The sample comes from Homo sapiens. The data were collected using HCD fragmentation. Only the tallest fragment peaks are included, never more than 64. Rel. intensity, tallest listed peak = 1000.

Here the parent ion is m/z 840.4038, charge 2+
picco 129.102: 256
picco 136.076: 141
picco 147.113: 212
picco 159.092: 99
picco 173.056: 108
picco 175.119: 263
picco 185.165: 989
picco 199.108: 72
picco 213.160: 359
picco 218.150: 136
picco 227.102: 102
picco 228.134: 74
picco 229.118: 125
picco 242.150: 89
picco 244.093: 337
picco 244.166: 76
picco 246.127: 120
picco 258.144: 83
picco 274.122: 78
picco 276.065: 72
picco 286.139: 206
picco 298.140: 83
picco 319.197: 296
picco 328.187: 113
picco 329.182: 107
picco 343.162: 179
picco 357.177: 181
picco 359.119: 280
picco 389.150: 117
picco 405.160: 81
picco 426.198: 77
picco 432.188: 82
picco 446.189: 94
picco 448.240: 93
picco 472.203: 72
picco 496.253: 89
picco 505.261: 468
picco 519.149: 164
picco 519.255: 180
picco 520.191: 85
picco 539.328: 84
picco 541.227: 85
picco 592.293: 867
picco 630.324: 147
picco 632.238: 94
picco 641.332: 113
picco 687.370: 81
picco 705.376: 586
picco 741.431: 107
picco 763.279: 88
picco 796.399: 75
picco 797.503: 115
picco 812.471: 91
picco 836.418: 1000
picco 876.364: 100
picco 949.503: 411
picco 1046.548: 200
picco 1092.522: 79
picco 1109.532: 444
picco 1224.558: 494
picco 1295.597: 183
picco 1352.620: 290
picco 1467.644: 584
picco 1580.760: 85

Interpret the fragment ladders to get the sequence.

The precursor ion at m/z 840.4038 carries charge 2+, so its neutral mass is 1678.793 Da.

y ladder as read from the C-terminus, with water plus a proton (19.018) as the base:
y1 147.113: +128.095 = K
y2 218.150: +71.037 = A
y3 319.197: +101.047 = T
y4 448.240: +129.043 = E
y5 505.261: +57.021 = G
y6 592.293: +87.032 = S
y7 705.376: +113.083 = L/I
y8 836.418: +131.042 = M
y9 949.503: +113.085 = L/I
y10 1109.532: +160.029 = C(+57.02)
y11 1224.558: +115.026 = D
y12 1295.597: +71.039 = A
y13 1352.620: +57.023 = G
y14 1467.644: +115.024 = D
Between the last y ion and the whole peptide (MH+): 212.16 = a gap that may be L/I + V (this step gives no order)

b ladder, read from the N-terminal end, beginning with a proton (1.007):
b2 213.160: +212.153 = a gap that may be L/I + V (this step gives no order)
b3 328.187: +115.027 = D

From these steps alone: <212.153>DGADC[Carbamidomethyl]LMLSGETAK. Each L may be isoleucine.

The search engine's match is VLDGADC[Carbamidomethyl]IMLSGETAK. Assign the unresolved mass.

212.153 = VL (calculated 212.152)
Its calculated mass is 1678.791 Da, and the precursor gives 1678.793.

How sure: confident, 99%
Fragment assignments:
  129.10 y1-H2O
  147.11 y1
  173.06 DG internal
  185.17 a2
  213.16 b2
  218.15 y2
  229.12 LD internal
  244.09 DGA internal
  246.13 C[Carbamidomethyl]I-CO internal
  258.14 LSG internal
  274.12 C[Carbamidomethyl]I internal
  276.07 DC[Carbamidomethyl] internal
  286.14 LDG internal
  319.20 y3
  328.19 b3
  357.18 LDGA internal
  359.12 DGAD internal
  389.15 DC[Carbamidomethyl]I internal
  405.16 C[Carbamidomethyl]IM internal
  448.24 y4
  505.26 y5
  520.19 DC[Carbamidomethyl]IM internal
  592.29 y6
  687.37 y7-H2O
  705.38 y7
  836.42 y8
  949.50 y9
  1109.53 y10
  1224.56 y11
  1295.60 y12
  1352.62 y13
  1467.64 y14